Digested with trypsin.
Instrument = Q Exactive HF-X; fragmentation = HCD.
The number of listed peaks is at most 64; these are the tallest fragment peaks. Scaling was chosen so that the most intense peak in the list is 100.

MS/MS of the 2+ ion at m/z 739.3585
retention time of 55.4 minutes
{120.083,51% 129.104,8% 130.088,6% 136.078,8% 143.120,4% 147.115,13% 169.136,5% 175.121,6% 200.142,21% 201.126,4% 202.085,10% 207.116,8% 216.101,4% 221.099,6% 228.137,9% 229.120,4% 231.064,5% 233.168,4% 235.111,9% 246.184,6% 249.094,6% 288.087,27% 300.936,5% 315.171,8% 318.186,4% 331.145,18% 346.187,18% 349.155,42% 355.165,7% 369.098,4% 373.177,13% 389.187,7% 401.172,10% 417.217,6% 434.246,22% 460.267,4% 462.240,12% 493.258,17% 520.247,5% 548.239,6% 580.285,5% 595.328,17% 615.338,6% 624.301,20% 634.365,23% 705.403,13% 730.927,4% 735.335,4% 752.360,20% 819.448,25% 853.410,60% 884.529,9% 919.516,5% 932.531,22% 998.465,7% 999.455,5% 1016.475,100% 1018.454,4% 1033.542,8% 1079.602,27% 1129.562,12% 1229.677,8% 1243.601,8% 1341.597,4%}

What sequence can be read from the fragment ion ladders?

The precursor appears at m/z 739.3585 with charge 2+; its neutral mass is 1476.702 Da.

y series from the C-terminal end, starting value H2O + H+ (19.018):
y1 175.121: +156.103 = R
y ion 346.187: +171.066 = a gap that could be G + N
y ion 493.258: +147.071 = F
y ion 624.301: +131.043 = M
y ion 752.360: +128.059 = Q
y ion 853.410: +101.050 = T
y ion 1016.475: +163.065 = Y
y ion 1129.562: +113.087 = L/I
y ion 1243.601: +114.039 = N
Remaining mass between the last y ion and MH+: 234.11 = a gap that could be A + Y, or F + S, or H + P

Here is the b series, read from the N-terminus and starting from a proton (1.007):
b2 235.111: +234.104 = a gap that could be A + Y, or F + S, or H + P
b3 349.155: +114.044 = N
b4 462.240: +113.085 = L/I

From these steps alone: <234.104>NLYTQMF<171.066>R. Leu and Ile weigh the same, so both are written L.

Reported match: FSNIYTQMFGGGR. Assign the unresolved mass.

234.104: FS, 234.100 by calculation
171.066: GGG, 171.064 by calculation
Whole peptide: calculated 1476.682 Da, measured 1476.702.

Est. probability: 0.99
Marked peaks: y9 = 1016.475 | y8 = 853.410 | Imm-F = 120.083 | b3 = 349.155 | a4 = 434.246 | internal NI-CO = 200.142 | y7 = 752.360 | y6 = 624.301 | b3-H2O = 331.145 | y4 = 346.187 | y5 = 493.258 | y10 = 1129.562 | b4 = 462.240 | internal SN = 202.085 | internal NI = 228.137 | b2 = 235.111 | Imm-Y = 136.078 | a2 = 207.116 | y11 = 1243.601 | internal SNI = 315.171 | y9-H2O = 998.465 | y1 = 175.121 | y9-NH3 = 999.455 | y7-NH3 = 735.335